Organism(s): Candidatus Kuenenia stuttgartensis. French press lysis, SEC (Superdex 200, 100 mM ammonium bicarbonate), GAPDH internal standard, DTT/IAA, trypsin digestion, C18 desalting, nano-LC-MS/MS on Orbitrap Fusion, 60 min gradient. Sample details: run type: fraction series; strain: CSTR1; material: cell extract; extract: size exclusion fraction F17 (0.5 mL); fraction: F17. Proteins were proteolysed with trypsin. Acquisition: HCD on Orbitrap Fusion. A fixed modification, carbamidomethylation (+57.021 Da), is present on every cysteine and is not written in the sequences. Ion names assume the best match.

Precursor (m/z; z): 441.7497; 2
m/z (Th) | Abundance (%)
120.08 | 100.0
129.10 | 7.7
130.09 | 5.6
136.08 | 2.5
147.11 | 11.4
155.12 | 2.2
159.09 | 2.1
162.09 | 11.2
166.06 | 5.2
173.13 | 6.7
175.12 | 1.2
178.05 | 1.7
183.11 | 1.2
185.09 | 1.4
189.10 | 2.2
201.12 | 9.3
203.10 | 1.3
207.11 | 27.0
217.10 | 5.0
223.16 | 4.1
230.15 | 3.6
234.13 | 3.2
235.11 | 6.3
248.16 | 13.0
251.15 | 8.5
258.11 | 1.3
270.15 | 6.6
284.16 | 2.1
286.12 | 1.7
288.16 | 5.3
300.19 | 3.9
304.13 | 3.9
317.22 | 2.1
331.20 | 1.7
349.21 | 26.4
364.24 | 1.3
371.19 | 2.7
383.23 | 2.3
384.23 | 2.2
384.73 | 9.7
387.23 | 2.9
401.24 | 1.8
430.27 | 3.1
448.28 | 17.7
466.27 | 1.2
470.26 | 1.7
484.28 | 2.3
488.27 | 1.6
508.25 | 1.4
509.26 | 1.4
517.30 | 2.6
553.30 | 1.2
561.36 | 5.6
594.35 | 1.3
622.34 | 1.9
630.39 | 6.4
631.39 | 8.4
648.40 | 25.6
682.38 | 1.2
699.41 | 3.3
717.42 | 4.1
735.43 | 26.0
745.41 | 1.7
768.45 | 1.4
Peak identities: y(1) +K at 147.11 | y(2) +T at 248.16 | y(3) +T at 349.21 | y(4) +V at 448.28 | y(5) +I at 561.36 | y(6) +S at 648.40 | y(7) +S at 735.43 | b(2) +FS at 235.11 | y(1)-H2O at 129.10 | y(1)-NH3 at 130.09 | y(2)-H2O at 230.15 | y(3)-H2O at 331.20 | y(4)-H2O at 430.27 | y(6)-H2O at 630.39 | y(7)-H2O at 717.42 | b(2)-H2O at 217.10 | b(3)-H2O at 304.13 | a(2) at 207.11 | internal SI-CO at 173.13 | internal SI-H2O at 183.11 | internal TT-H2O at 185.09 | internal SI at 201.12 | internal TT at 203.10 | internal SSI-H2O at 270.15 | internal SSI at 288.16 | internal SIV at 300.19 | internal SSIV at 387.23 | internal SIVT at 401.24 | immonium F at 120.08
Proposed peptides:
  FSSIVTTK, very strong
Modifications: none
Molecular formula: C40H67N9O13
Backbone bonds with an ion: 7 of 7
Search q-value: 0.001
Protein: Putative bacteriochlorophyllide d C-12(1)-methyltransferase (KsCSTR_20980, Q1Q2X1)
Precursor neutral mass: 881.485 Da